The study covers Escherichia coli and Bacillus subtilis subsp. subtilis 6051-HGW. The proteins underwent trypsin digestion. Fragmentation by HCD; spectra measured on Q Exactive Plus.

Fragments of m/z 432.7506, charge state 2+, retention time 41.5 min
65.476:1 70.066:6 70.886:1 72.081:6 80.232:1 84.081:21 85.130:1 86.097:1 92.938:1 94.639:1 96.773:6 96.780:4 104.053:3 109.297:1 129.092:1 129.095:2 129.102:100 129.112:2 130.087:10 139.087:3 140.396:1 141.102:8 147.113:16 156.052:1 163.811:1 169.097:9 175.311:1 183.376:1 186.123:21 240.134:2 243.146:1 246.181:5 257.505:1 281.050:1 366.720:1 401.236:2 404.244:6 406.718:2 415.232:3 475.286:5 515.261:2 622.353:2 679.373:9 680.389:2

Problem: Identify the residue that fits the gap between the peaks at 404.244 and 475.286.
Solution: gap=71.042; residue=alanine (A); residue mass=71.037

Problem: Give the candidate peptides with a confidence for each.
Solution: GKGFAGTVK 99%

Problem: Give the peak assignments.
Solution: immonium V at 72.081, immonium K-17 at 84.081, y1-18 at 129.102, y1-17 at 130.087, y1 at 147.113, b2-17 at 169.097, b2 at 186.123, b3 at 243.146, y2 at 246.181, y4 at 404.244, y5 at 475.286, y6 at 622.353, y7 at 679.373

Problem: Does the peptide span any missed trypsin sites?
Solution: Cleavage was missed after K2, for a total of 1.

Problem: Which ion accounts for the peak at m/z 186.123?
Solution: m/z 186.123, ion b2, the first 2 residues (GK), charge 1+.

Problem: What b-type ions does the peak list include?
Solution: b2 and b3.

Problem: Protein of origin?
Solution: Large ribosomal subunit protein uL3 (rplC, P60440, Escherichia coli), residues 115 to 123.